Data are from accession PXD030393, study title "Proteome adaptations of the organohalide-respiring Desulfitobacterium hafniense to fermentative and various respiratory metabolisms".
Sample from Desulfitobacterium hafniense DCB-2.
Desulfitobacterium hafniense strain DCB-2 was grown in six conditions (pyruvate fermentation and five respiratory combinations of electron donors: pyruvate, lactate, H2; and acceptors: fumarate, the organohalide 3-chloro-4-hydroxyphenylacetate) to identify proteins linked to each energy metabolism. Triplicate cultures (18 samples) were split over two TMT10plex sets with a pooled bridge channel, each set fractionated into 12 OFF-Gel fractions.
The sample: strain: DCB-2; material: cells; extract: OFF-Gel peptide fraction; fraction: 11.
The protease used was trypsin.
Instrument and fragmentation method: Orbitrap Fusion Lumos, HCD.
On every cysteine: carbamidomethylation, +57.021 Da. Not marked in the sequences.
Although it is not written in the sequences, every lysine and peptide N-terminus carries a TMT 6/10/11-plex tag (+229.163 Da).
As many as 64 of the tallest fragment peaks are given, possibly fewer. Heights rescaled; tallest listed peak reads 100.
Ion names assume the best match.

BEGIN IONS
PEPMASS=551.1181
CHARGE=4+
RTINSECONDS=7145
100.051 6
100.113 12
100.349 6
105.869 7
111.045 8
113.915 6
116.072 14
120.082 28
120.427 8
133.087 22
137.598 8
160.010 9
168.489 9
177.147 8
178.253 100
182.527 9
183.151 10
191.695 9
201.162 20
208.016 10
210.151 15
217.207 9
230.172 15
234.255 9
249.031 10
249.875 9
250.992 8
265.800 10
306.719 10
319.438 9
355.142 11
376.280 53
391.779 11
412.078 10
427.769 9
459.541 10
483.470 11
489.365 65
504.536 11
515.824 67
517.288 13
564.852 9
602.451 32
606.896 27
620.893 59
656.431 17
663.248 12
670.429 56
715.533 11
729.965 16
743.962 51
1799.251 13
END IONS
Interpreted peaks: {"y1": 376.28, "y2": 489.37, "y3": 602.45, "y4": 715.53, "b3": 517.29, "b6 2+": 515.82, "b8 2+": 620.89, "b9 2+": 670.43, "b10 2+": 743.96, "F immonium": 120.08, "cleaved tag": 230.17}
Best match: GETVGKPLVFLILK (near certain)
Chemical formula: C97[13C]12H184N19[15N]3O24; Calculated monoisotopic mass: 2200.4167 Da; Error: +12.0 ppm; Matched intensity: 46%; Cleavages seen: 8 of 13; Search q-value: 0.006; Protein: Bifunctional protein FolD 2 (folD2, Q24UZ7); Order not shown by the fragments: G1-T3, V4-K6, P7-L8